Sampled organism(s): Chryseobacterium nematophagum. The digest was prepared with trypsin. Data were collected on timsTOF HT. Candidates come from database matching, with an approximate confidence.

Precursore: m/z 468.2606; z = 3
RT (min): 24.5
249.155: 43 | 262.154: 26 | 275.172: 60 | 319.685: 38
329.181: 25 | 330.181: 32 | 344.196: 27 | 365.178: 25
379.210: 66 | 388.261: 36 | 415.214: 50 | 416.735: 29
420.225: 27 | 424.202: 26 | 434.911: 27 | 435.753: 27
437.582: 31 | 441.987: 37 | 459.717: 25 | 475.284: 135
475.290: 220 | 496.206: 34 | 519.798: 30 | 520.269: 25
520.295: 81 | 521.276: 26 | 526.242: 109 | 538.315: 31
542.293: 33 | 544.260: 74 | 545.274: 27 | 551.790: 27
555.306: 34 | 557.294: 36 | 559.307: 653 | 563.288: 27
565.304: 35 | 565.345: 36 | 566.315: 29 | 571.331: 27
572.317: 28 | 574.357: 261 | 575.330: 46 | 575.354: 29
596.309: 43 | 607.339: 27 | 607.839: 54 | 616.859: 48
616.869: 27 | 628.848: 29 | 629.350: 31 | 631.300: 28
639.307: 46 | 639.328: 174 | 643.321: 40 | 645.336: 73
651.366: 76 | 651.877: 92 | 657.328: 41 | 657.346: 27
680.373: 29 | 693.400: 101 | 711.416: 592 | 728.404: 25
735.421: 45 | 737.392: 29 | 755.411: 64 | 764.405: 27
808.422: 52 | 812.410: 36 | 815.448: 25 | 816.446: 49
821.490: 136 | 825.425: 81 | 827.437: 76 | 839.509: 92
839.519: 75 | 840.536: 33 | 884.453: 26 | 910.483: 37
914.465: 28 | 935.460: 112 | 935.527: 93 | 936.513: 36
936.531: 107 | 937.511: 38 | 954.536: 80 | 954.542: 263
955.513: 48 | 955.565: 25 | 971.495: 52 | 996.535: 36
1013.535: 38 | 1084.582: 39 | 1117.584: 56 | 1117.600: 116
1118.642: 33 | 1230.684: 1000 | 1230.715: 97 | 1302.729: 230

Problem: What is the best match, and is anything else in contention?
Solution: TALYDKHVSLGAK, 0.99

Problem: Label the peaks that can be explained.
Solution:
- 275.172: y3
- 388.261: y4
- 475.290: y5
- 574.357: y6
- 711.416: y7
- 839.509: y8
- 954.536: y9
- 1117.600: y10
- 559.307: y10++
- 1230.684: y11
- 651.366: y12++
- 415.214: b7++
- 693.400: y7-H2O
- 821.490: y8-H2O
- 936.531: y9-H2O
- 937.511: y9-NH3
- 607.339: y11-NH3++
- 910.483: b8-H2O
- 329.181: internal SLGA